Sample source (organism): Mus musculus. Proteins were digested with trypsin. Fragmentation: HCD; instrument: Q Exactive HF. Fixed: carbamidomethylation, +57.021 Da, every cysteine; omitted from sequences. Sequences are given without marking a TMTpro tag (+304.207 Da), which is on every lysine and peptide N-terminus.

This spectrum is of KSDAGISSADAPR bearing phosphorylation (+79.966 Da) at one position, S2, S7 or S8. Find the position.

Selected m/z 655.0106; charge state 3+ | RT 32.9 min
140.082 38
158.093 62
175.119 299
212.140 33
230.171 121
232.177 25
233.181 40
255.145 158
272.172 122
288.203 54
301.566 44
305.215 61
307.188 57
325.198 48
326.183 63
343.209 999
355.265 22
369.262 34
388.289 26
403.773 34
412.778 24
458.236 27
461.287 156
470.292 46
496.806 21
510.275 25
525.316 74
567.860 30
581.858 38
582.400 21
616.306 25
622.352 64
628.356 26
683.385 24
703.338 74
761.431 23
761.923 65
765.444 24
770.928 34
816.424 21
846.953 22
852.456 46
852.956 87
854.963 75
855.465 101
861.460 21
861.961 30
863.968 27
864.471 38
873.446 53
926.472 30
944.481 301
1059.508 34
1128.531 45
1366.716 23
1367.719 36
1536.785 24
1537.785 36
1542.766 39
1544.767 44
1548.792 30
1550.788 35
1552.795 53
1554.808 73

The observation of y(7) at 703.338, y(9) at 873.446 and y(10) at 944.481 is consistent with S2 and inconsistent with S7. What is seen for y(7) at 703.338, y(9) at 873.446 and y(10) at 944.481 fits S2 and does not fit S8. KS[Phospho]DAGISSADAPR, modified at S2.

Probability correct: 0.99
Labelled peaks:
158.093  y(1)-NH3
175.119  y(1)
255.145  y(2)-NH3
272.172  y(2)
305.215  intact tag
325.198  y(3)-H2O
326.183  y(3)-NH3
343.209  y(3)
369.262  b(1)++
403.773  b(2)-H3PO4++
458.236  y(4)
461.287  b(3)-H3PO4++
496.806  b(4)-H3PO4++
510.275  b(3)++
525.316  b(5)-H3PO4++
581.858  b(6)-H3PO4++
616.306  y(6)
622.352  precursor-H3PO4+++
703.338  y(7)
761.923  b(10)-H3PO4++
816.424  y(8)
873.446  y(9)
926.472  y(10)-H2O
944.481  y(10)
1059.508  y(11)
1128.531  y(12)-H3PO4